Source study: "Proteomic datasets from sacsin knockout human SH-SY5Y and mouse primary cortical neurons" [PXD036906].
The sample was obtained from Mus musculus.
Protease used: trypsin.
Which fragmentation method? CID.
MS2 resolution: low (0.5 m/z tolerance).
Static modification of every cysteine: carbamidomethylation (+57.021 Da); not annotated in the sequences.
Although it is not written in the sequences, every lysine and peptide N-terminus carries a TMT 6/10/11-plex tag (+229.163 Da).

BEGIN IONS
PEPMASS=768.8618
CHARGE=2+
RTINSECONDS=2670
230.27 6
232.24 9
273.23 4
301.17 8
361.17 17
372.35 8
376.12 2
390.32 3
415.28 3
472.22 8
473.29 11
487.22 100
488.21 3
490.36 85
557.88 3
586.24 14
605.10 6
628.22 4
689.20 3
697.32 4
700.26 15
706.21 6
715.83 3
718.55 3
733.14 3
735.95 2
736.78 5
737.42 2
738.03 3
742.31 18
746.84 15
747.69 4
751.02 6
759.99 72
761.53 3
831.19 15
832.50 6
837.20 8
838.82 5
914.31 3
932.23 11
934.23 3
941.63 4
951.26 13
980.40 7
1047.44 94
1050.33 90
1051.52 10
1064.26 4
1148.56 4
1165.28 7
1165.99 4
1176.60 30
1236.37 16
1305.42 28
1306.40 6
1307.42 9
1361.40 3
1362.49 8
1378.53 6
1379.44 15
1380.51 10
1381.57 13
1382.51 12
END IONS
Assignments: 232.24 = y2 +GR, 361.17 = y3 +E, 490.36 = y4 +E, 605.10 = y5 +D, 706.21 = y6 +T, 837.20 = y7 +M, 951.26 = y8 +N, 1050.33 = y9 +V, 1165.28 = y10 +D, 1236.37 = y11 +A, 301.17 = b1 +A, 487.22 = b3 +AD, 586.24 = b4 +V, 700.26 = b5 +N, 831.19 = b6 +M, 932.23 = b7 +T, 1047.44 = b8 +D, 1176.60 = b9 +E, 1305.42 = b10 +E, 1362.49 = b11 +G, 472.22 = y4-H2O, 689.20 = y6-NH3, 934.23 = y8-NH3, 914.31 = b7-H2O, 273.23 = a1, 759.99 = precursor-H2O^2, 488.21 = b3+i, 1051.52 = y9+i, 1306.40 = b10+i
Top hit: AADVNMTDEEGR - confident
Modifications: only the fixed ones
Elemental formula: C58[13C]4H102N17[15N]O25S
Precursor mass error: +0.1 ppm
Bond coverage: 11 of 11
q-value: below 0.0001
From protein: Acyl-CoA-binding domain-containing protein 6 (Acbd6, Q9D061)
Location: 182-193
Taxon: Mus musculus